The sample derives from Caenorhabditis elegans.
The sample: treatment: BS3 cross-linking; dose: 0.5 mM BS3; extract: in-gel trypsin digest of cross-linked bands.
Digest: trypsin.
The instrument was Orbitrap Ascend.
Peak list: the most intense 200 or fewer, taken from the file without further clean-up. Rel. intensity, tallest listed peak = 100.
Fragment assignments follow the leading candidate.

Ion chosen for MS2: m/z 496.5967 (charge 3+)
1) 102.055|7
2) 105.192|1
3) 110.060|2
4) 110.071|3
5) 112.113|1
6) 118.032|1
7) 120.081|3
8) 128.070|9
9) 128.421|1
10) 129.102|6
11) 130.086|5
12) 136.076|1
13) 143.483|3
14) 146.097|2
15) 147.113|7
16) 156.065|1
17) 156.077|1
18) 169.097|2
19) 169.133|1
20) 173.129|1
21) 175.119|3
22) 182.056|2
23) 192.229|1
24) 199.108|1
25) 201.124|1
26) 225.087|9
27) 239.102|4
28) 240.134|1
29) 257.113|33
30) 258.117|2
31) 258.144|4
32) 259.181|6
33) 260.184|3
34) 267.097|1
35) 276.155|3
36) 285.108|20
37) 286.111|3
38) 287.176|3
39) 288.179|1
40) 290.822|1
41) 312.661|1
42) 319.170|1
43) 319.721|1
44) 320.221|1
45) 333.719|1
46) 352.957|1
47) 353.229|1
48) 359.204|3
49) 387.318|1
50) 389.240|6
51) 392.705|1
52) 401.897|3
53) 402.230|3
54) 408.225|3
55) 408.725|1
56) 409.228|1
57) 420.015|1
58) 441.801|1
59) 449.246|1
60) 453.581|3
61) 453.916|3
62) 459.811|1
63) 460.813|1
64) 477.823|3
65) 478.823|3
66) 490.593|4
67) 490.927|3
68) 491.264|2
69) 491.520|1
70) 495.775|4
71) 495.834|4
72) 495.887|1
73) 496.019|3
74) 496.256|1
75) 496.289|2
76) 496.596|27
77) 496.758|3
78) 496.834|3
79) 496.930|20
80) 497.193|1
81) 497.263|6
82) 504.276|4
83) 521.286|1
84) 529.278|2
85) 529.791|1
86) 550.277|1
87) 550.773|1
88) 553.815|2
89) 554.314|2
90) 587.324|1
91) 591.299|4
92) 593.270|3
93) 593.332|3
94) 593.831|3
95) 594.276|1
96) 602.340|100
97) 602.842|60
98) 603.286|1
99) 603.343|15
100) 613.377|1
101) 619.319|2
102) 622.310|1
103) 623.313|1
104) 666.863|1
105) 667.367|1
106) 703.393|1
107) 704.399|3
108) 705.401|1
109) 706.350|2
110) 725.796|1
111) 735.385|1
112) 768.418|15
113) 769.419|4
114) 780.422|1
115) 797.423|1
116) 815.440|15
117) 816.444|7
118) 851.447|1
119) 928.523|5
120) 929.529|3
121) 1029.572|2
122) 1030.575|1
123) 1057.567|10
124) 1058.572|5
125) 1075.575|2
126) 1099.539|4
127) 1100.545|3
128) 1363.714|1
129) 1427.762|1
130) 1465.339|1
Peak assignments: 147.113 = y1 +K; 276.155 = y2 +E; 389.240 = y3 +L; 591.299 = y5 +SD; 851.447 = y7 +FL; 553.815 = y9^2 +VR; 602.340 = y10^2 +P; 401.897 = y10^3; 666.863 = y11^2 +E; 156.065 = b1 +[+26.0157]-E; 285.108 = b2 +E; 319.170 = b5^2 +PVR; 392.705 = b6^2 +F; 449.246 = b7^2 +L; 1099.539 = b9 +SD; 550.277 = b9^2; 129.102 = y1-18; 130.086 = y1-17; 258.144 = y2-18; 593.332 = y10-18^2; 267.097 = b2-18; 619.319 = b5-18; 128.070 = a1; 257.113 = a2; 490.593 = parent-18^3; 496.596 = parent^3; 173.129 = LS-28 internal; 201.124 = LS internal; 353.229 = PVR internal; 102.055 = immonium E; 120.081 = immonium F; 258.117 = a2+i; 286.111 = b2+i; 402.230 = y10^3+i; 490.927 = parent-18^3+i; 491.264 = parent-18^3+2i; 496.930 = parent^3+i; 497.263 = parent^3+2i; 550.773 = b9^2+i; 554.314 = y9^2+i; 593.831 = y10-18^2+i; 602.842 = y10^2+i; 603.343 = y10^2+2i; 667.367 = y11^2+i; 1100.545 = b9+i
Best match: [+26.0157]-EEPVRFLSDLEK (prob. 0.90)
Calculated mass: 1486.7668 Da; Share of listed intensity explained: 65%; Bond coverage: 9 of 11; Source protein: Condensin complex subunit 1 (dpy-28, Q9U2M1); Residues: 1067-1078; Species: Caenorhabditis elegans; Precursor neutral mass: 1486.768 Da